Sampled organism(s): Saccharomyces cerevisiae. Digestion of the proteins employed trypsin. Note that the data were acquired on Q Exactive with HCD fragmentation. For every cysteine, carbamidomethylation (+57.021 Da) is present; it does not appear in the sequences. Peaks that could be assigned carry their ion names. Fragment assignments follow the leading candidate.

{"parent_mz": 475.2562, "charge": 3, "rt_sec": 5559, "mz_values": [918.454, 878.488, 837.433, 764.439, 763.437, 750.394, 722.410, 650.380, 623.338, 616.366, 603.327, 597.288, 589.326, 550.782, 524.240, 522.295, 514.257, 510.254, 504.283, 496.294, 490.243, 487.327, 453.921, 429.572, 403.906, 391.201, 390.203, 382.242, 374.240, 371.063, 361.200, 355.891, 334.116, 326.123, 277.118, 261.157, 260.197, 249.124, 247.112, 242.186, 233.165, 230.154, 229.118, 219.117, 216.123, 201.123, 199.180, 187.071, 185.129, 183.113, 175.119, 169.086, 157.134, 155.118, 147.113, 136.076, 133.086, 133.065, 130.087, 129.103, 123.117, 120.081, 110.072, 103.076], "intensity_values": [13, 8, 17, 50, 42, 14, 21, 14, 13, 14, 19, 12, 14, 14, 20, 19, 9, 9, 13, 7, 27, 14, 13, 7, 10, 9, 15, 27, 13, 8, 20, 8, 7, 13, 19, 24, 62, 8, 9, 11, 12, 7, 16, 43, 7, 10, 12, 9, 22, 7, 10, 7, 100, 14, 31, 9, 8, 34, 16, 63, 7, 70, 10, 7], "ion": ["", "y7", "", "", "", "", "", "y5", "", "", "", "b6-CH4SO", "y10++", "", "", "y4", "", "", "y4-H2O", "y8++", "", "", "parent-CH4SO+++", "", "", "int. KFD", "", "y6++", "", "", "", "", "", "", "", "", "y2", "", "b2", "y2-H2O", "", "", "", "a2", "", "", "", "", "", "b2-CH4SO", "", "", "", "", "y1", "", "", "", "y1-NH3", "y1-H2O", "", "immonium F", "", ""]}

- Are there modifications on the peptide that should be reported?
  Modified: yes (oxidation on M1).

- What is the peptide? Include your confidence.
  M(+15.99)VGELDIKFDLK
Confidence in the match: firm, 99%
Not ruled out: -

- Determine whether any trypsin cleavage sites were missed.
  Missed sites: 1, after K8.

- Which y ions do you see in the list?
  y1, y2, y4, y5, y6, y7, y8 and y10.